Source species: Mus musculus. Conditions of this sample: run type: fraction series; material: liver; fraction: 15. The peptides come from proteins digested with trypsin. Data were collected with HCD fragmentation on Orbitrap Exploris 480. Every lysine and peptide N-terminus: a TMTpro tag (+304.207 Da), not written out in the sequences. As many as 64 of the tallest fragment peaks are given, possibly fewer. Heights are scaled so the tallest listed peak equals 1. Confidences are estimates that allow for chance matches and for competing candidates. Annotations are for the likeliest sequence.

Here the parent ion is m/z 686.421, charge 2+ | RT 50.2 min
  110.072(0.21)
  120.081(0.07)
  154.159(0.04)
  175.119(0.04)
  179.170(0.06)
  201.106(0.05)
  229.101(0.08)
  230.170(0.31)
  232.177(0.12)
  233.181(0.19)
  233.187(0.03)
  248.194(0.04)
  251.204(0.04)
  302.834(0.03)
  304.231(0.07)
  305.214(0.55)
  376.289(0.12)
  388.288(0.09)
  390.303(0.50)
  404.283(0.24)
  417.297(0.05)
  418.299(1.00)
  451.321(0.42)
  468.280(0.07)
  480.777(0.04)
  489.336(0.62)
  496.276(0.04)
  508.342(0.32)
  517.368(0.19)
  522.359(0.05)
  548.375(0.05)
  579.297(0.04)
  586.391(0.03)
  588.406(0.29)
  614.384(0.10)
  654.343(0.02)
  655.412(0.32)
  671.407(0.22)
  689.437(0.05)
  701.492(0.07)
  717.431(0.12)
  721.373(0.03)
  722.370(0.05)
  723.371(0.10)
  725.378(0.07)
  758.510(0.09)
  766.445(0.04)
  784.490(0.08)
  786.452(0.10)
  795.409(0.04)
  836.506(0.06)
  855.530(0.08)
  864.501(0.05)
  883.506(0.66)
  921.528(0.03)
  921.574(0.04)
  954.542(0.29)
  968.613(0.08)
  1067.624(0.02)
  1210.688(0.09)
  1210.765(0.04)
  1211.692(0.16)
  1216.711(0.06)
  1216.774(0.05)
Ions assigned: y1+ = 451.321; y2+ = 508.342; y3+ = 655.412; y4+ = 786.452; y5+ = 883.506; y6+ = 954.542; b1+ = 418.299; b2+ = 489.336; b3+ = 586.391; b4+ = 717.431; b5+ = 864.501; b6+ = 921.528; a1+ = 390.303; a4+ = 689.437; a5+ = 836.506; int(PM-CO) = 201.106; int(PM) = 229.101; immonium F = 120.081; whole tag = 305.214
Candidate: IAPMFGK
P(correct): 99%
Elemental formula: C52[13C]14H108N10[15N]4O14S
Calculated monoisotopic mass: 1370.8241 Da
Bond coverage: 6 of 6
Probably mixed in: VLALGYK (2+, m/z 686.45): b2+ = 517.368; b3+ = 588.406; y2+ = 614.384; y3+ = 671.407; b4+ = 701.492; b5+ = 758.510; y4+ = 784.490; y5+ = 855.530; b6+ = 921.574; y6+ = 968.613